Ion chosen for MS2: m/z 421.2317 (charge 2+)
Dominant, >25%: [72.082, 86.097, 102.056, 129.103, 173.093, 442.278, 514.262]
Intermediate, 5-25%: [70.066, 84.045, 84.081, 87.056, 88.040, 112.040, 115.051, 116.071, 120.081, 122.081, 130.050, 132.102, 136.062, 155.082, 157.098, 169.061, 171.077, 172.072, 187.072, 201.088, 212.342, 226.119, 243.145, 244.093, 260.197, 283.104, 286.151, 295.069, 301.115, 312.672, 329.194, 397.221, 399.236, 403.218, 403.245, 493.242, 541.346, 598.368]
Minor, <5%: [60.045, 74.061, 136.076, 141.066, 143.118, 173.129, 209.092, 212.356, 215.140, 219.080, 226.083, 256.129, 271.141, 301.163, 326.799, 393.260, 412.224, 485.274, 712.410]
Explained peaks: 116.071 -> y1 +P, 173.093 -> y2 +G, 329.194 -> y3 +R, 442.278 -> y4 +I, 541.346 -> y5 +V, 598.368 -> y6 +G, 712.410 -> y8 +GG, 130.050 -> b1 +(ac)-S, 187.072 -> b2 +G, 244.093 -> b3 +G, 301.115 -> b4 +G, 155.082 -> y2-H2O, 169.061 -> b2-H2O, 226.083 -> b3-H2O, 283.104 -> b4-H2O, 102.056 -> a1, 412.224 -> parent-H2O(2+), 87.056 -> internal GG-CO, 115.051 -> internal GG, 129.103 -> internal GV-CO, 157.098 -> internal GV, 172.072 -> internal GGG, 271.141 -> internal GGGV, 60.045 -> immonium S, 70.066 -> immonium P, 72.082 -> immonium V, 86.097 -> immonium L/I
Peptide call: (ac)-SGGGVIRGP
Est. probability: 99%
Alternatives: none close
Mods: acetylation on the N-terminus
Elemental formula: C35H60N12O12
Error: +4.1 ppm
Share of listed intensity explained: 61%
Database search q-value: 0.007
Protein: Serine/arginine-rich splicing factor 1 (SRSF1, Q07955)
Measured neutral mass: 840.449 Da
Order not fixed by the main ion series: none

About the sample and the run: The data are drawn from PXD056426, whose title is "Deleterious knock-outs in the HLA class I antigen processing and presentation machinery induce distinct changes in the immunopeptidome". Sample species: Homo sapiens. The sample: strain: HAP1; material: cultured cells; extract: HLA class I immunopeptides (W6/32 immunoprecipitation). A protease was not used on the sample before the peptides were measured. Note that the data were acquired on Q Exactive HF with HCD fragmentation.